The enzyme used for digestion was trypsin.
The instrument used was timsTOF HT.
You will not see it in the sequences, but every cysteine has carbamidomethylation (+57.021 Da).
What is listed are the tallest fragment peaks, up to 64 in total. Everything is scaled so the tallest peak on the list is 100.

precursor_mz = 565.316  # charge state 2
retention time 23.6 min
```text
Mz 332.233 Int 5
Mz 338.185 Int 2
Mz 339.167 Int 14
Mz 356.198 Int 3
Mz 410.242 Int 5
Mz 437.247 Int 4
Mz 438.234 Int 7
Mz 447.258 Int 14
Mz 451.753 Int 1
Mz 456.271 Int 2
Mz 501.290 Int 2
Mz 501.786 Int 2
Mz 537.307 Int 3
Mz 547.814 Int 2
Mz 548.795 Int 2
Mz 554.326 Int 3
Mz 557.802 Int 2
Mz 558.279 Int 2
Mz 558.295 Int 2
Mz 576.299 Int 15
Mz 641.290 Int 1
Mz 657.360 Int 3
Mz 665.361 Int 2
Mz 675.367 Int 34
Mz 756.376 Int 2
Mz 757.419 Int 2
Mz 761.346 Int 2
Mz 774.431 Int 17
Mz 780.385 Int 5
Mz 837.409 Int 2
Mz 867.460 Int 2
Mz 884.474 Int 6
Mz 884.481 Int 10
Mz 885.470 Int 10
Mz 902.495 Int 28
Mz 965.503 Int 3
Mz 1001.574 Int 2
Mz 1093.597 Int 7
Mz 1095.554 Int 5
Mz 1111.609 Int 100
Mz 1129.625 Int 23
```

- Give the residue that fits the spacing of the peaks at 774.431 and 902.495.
  The spacing comes out at 128.064. That corresponds to glutamine (Q), residue mass 128.059.

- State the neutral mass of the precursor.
  1128.617 Da, calculated as (m/z − 1.00728) × 2.

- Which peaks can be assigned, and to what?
  y(3)+ at 332.233, y(4)+ at 447.258, y(5)+ at 576.299, y(6)+ at 675.367, y(6)++ at 338.185, y(7)+ at 774.431, y(8)+ at 902.495, y(8)++ at 451.753, y(9)+ at 1001.574, y(9)++ at 501.290, b(3)+ at 356.198, b(5)+ at 554.326, y(5)-H2O+ at 558.295, y(6)-H2O+ at 657.360, y(7)-NH3+ at 757.419, y(8)-H2O+ at 884.481, y(8)-NH3+ at 885.470, b(3)-NH3+ at 339.167, b(4)-H2O+ at 437.247, b(4)-NH3+ at 438.234, b(5)-NH3+ at 537.307, b(6)-H2O+ at 665.361, b(7)-H2O+ at 780.385, b(8)-H2O+ at 837.409, b(9)-H2O+ at 965.503, prec+ at 1129.625

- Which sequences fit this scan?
  QVQVVEDGKK
Probability correct: 0.99
Could also be: none

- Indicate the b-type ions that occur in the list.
  b3 and b5.

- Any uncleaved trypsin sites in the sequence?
  It contains 1, located after K9.

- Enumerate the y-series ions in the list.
  y3, y4, y5, y6, y7, y8 and y9.